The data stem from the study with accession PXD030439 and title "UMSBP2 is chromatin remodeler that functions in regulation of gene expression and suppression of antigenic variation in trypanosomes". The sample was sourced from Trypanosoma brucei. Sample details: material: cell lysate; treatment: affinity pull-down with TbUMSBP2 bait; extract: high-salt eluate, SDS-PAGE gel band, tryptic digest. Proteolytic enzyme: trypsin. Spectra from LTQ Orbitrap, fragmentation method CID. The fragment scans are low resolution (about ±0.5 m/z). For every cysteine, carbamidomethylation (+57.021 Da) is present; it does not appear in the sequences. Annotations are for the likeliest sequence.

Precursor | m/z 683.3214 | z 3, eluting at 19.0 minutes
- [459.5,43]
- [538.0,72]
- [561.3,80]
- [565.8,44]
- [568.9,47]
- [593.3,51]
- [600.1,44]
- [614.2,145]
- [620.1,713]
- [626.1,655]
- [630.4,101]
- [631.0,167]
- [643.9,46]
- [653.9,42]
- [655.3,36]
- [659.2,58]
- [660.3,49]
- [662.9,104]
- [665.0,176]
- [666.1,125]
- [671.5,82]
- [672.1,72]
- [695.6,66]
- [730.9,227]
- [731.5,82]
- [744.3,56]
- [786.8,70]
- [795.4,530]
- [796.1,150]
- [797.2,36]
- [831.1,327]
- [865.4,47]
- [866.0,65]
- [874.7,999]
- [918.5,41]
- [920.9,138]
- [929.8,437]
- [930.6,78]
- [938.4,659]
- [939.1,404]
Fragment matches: 538.0 = y9(2+), 561.3 = y5, 565.8 = b11(2+), 626.1 = y17(3+), 630.4 = b12(2+), 631.0 = y11(2+), 659.2 = b7, 695.6 = y12(2+), 730.9 = y13(2+), 744.3 = b14(2+), 795.4 = y14(2+), 831.1 = y15(2+), 874.7 = y16(2+), 918.5 = y8, 938.4 = y17(2+)
Leading candidate: TAQSAEAEGEREEVSETPK
Estimated confidence: very high, 99%
Chemical formula: C82H134N24O37; Mass error: +4.0 ppm; Explained intensity: 55%; Backbone bonds with an ion: 11 of 18; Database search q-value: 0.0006; Source protein: Nucleolar protein 56 (Tb08.10J17.600, Q580Z5); Taxon: Trypanosoma brucei